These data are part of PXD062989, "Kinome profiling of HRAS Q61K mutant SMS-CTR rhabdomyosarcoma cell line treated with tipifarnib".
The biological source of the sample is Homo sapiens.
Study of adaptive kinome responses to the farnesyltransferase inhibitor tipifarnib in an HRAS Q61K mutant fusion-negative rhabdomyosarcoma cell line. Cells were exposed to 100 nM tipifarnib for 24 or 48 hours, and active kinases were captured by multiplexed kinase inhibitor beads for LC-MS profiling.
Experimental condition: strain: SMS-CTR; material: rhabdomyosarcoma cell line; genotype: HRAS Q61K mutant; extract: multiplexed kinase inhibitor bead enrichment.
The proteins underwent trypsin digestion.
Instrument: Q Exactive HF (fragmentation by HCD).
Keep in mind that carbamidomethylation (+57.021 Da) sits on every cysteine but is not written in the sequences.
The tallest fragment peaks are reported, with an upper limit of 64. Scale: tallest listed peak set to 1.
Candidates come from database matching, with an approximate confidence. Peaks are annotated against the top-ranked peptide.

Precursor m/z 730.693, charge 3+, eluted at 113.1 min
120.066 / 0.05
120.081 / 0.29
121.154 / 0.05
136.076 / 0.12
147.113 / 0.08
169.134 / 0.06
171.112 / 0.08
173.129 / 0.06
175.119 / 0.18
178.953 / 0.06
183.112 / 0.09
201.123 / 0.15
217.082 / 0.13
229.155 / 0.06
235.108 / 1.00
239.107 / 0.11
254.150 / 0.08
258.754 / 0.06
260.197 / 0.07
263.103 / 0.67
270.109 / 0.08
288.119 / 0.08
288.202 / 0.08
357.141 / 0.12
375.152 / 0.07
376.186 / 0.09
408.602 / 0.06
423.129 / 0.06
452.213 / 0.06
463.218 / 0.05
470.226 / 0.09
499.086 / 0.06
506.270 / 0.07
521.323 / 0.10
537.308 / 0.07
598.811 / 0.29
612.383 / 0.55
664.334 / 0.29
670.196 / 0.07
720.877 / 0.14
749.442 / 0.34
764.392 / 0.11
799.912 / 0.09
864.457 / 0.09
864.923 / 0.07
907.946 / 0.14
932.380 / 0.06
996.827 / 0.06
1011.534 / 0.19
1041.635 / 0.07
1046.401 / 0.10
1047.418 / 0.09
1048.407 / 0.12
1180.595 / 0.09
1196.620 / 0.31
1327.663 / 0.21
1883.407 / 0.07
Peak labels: 175.12 is y1 | 288.20 is y2 | 612.38 is y5 | 749.44 is y6 | 864.46 is y7 | 1011.53 is y8 | 506.27 is y8 2+ | 1196.62 is y10 | 598.81 is y10 2+ | 1327.66 is y11 | 664.33 is y11 2+ | 720.88 is y12 2+ | 764.39 is y13 2+ | 799.91 is y14 2+ | 907.95 is y16 2+ | 263.10 is b2 | 376.19 is b3 | 463.22 is b4 | 235.11 is a2 | 173.13 is int LS-CO | 183.11 is int LS-H2O | 201.12 is int LS | 217.08 is int SE | 270.11 is int SEA-H2O | 288.12 is int SEA | 375.15 is int SEAS | 120.08 is imm. F
Call: DFLSEASIMGQFDHPNIIR 99%
Elemental formula: C97H148N26O30S; Calculated mass: 2189.0575 Da; Explained intensity: 72%; Cleavages seen: 14 of 18; Stretches of unproven order: D1-F2, G10-Q11, P15-I17